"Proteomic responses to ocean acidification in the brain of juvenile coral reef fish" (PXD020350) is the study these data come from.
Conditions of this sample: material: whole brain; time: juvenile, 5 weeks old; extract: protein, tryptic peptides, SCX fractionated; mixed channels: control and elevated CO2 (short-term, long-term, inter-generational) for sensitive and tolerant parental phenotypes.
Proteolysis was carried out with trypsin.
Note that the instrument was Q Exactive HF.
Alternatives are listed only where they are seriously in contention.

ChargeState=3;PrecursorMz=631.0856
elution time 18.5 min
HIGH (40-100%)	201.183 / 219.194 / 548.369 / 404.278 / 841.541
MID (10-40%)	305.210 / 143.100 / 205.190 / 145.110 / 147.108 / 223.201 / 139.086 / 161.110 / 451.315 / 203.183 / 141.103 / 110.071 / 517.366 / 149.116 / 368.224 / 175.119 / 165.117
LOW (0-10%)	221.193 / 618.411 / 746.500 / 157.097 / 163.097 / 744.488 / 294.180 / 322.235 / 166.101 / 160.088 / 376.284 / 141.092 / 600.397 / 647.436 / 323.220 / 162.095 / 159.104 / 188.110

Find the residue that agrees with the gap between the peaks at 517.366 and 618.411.
With a residue mass of 101.048, threonine (T) matches the gap of 101.045.

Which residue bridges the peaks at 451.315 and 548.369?
The interval measures 97.054 and matches proline (P), residue mass 97.053.

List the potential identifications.
(itraq8)-VITK(itraq8)PPVPK(itraq8)
Match probability: 0.99
Next best: -

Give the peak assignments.
294.18 (internal PPV); 305.21 (tag ion); 376.28 (a1); 404.28 (b1); 451.32 (y1); 517.37 (b2); 548.37 (y2); 600.40 (b3-H2O); 618.41 (b3); 647.44 (y3); 744.49 (y4); 841.54 (y5)